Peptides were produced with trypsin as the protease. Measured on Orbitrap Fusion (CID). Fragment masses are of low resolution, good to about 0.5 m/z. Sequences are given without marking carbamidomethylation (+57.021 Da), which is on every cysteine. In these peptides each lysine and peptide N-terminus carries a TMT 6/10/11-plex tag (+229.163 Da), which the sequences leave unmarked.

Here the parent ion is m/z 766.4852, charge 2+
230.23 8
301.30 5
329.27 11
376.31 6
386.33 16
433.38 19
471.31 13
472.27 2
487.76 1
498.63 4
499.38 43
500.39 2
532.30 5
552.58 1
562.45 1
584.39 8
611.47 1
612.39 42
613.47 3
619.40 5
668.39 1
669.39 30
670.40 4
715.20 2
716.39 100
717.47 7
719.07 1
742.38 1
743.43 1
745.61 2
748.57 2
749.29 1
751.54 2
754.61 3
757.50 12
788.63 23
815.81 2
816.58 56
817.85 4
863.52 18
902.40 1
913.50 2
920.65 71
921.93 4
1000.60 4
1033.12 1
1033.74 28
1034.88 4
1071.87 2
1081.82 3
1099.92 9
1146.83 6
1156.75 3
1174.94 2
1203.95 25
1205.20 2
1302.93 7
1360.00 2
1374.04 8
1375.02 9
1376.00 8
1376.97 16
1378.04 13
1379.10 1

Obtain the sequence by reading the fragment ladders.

For the precursor at m/z 766.4852 in charge state 2+, the neutral mass is 1530.956 Da.

y ions read from the C-terminal end; the starting point is water plus a proton (19.018):
y1 376.31: +357.29 = K(+229.16)
y2 433.38: +57.07 = G
y3 532.30: +98.92 = V
y4 619.40: +87.10 = S
y5 716.39: +96.99 = P
y6 863.52: +147.13 = F
y7 920.65: +57.13 = G
y8 1033.74: +113.09 = L/I
y9 1146.83: +113.09 = L/I
y10 1203.95: +57.12 = G
Subtracting the last y ion from MH+: 328.01 = V with the terminal +229.16

b ions read from the N-terminal end; the starting point is a proton (1.007):
b1 329.27: +328.26 = V with the terminal +229.16
b2 386.33: +57.06 = G
b3 499.38: +113.05 = L/I
b4 612.39: +113.01 = L/I
b5 669.39: +57.00 = G
b6 816.58: +147.19 = F
b8 1000.60: +184.02 = a gap that may be A + L/I, or P + S (this step gives no order)
b9 1099.92: +99.32 = V
b10 1156.75: +56.83 = G
Delta (MH+ - H2O - last b): 357.20 = K(+229.16)

Answer: the peptide is VGLIGFPSVGK, with calculated mass 1530.954 Da. The ladders do not distinguish L from I.

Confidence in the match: very high
Peak identities: a1 at 301.30; b1 at 329.27; y1 at 376.31; b2 at 386.33; y2 at 433.38; a3 at 471.31; b3 at 499.38; b3 isotope at 500.39; y3 at 532.30; a4 at 584.39; b4 at 612.39; b4 isotope at 613.47; y4 at 619.40; b5 at 669.39; b5 isotope at 670.40; y5 at 716.39; y5 isotope at 717.47; parent-H2O^2 at 757.50; a6 at 788.63; b6 at 816.58; y6 at 863.52; y7 at 920.65; b8 at 1000.60; y8 at 1033.74; y8 isotope at 1034.88; b9-H2O at 1081.82; b9 at 1099.92; y9 at 1146.83; b10 at 1156.75; y10 at 1203.95